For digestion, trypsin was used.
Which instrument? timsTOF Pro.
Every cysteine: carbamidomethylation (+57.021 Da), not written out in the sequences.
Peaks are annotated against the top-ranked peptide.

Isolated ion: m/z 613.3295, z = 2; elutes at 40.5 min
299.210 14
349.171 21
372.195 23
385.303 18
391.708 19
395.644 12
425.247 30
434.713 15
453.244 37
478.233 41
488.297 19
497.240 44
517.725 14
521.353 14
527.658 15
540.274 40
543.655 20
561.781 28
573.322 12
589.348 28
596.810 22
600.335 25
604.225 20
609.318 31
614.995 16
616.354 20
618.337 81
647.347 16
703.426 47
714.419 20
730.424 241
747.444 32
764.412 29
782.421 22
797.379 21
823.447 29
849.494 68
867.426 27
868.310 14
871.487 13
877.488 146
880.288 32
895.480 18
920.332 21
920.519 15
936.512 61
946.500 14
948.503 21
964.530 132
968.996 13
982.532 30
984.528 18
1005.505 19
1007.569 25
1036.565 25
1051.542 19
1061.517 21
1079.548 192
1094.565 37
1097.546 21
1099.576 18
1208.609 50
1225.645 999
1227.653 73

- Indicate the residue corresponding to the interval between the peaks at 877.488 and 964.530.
  Gap: 87.042 | Match: serine (S) | Residue mass: 87.032

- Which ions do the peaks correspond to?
  1225.645	precursor
730.424	b6
1079.548	b9
877.488	b7
964.530	b8
849.494	a7
478.233	y4-H2O
540.274	b9²⁺
1094.565	y9-H2O
453.244	b4-NH3
609.318	y5
867.426	y7-H2O
349.171	y3
434.713	y7-NH3²⁺
946.500	b8-H2O

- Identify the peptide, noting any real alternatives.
  LAREFIFSDK (prob. 0.95)

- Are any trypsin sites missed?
  No cut occurred after R3, so the count is 1.

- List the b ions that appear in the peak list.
  b6, b7, b8 and b9.

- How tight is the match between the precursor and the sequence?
  Error -4.7 ppm vs. calculated m/z 613.3324.

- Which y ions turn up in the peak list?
  y3 and y5.